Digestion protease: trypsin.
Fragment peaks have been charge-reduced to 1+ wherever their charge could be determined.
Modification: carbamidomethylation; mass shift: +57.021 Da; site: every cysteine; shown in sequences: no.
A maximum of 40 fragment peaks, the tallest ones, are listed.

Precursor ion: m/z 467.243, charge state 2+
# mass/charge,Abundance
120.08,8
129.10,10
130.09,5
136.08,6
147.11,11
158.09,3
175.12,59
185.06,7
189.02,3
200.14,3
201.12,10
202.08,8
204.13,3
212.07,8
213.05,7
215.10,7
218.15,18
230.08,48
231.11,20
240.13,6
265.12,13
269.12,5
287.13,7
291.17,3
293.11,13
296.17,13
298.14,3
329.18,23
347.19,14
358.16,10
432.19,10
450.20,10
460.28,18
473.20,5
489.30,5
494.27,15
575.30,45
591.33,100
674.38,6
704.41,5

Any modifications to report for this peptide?
No, nothing to report.

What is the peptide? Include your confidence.
DNLPTAFR, strong

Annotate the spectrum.
591.33 y5, 175.12 y1, 230.08 b2, 494.27 y4, 296.17 y5²⁺, 212.07 b2-H2O, 120.08 immonium F, 202.08 a2, 213.05 b2-NH3, 704.41 y6, 158.09 y1-NH3

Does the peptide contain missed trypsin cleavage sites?
There are none.

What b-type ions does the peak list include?
b2.

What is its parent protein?
tRNA (cytosine(34)-C(5))-methyltransferase (LOC113494141, A0A7E5VIP3, Trichoplusia ni), residues 91 to 98.